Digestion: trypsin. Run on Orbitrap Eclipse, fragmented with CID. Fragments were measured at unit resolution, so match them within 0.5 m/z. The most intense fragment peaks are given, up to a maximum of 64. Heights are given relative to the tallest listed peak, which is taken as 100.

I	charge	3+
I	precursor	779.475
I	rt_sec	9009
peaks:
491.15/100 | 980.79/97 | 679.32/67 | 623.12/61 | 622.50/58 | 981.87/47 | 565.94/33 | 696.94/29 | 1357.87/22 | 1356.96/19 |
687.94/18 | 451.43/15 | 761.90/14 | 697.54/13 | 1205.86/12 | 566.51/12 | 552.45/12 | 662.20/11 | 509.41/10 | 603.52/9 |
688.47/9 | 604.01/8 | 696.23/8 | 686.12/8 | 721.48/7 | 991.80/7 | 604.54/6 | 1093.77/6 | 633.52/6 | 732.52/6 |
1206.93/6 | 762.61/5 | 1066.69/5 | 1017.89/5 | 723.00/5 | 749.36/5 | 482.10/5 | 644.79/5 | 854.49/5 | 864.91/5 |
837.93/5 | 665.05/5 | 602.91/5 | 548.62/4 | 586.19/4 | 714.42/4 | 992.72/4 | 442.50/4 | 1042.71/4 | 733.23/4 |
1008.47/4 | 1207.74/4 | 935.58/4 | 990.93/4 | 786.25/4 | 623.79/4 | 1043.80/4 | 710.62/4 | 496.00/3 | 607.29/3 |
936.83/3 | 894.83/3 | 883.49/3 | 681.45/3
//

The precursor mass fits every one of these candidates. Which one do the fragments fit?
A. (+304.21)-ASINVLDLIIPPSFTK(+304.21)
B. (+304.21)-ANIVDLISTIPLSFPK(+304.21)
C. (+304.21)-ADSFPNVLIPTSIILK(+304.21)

Option: A; peptide: (+304.21)-ASINVLDLIIPPSFTK(+304.21).

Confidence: high
Peak assignments:
y1: 451.43
y6++: 491.15
b7++: 509.41
y2: 552.45
b8++: 565.94
y8++: 604.01
b9++: 622.50
b10++: 679.32
y3-H2O: 681.45
y5: 883.49
y6: 980.79
y6 M+1: 981.87
y7: 1093.77
b10: 1356.96